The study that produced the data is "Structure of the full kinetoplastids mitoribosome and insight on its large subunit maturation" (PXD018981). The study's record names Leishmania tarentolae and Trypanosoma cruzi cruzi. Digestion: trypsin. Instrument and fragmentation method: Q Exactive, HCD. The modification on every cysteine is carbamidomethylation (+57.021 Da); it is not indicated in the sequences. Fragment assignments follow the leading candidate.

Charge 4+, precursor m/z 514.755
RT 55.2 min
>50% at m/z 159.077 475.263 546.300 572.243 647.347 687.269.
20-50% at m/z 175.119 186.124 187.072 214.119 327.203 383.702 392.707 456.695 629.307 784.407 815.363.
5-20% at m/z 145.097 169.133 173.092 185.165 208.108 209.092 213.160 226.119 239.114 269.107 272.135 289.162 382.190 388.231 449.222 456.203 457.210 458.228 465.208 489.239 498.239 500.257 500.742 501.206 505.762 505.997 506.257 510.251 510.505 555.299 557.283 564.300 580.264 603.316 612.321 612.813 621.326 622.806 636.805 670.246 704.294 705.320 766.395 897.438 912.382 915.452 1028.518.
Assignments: y1 (175.119), y2 (289.162), y3 (388.231), y4 (475.263), y5 (546.300), y6 (647.347), y7 (784.407), y7^2 (392.707), y8 (915.452), y8^2 (458.228), y10^2 (564.300), y11^2 (621.326), b2 (187.072), b5 (572.243), b6 (687.269), b7 (815.363), b8^2 (465.208), b11^2 (636.805), y2-NH3 (272.135), y7-H2O (766.395), y7-H2O^2 (383.702), y8-H2O (897.438), y8-H2O^2 (449.222), y9-H2O^2 (505.762), y9-NH3^2 (506.257), y10-H2O^2 (555.299), y11-H2O^2 (612.321), y11-NH3^2 (612.813), b6-NH3 (670.246), b8-NH3 (912.382), b8-H2O^2 (456.203), b8-NH3^2 (456.695), a2 (159.077), prec-H2O^4 (510.251), int. TA-CO (145.097), int. TA (173.092), int. VL-CO (185.165), int. NV-CO (186.124), int. VL (213.160), int. NV (214.119), int. HT (239.114), int. MH (269.107), int. NVL (327.203), int. LMH (382.190), int. NRDD (501.206), prec-H2O^4+i (510.505)
Candidate: DANRDDKNVLMHTASVNR
Certainty: high, 99%
Modifications: none
Chemical formula: C82H138N30O30S
Theoretical neutral mass: 2054.9916 Da
Intensity explained: 86%
Bonds covered: 13 of 17
Protein's organism: Leishmania tarentolae
Residues whose order the peaks leave open: D1-A2, N3-D5, V9-L10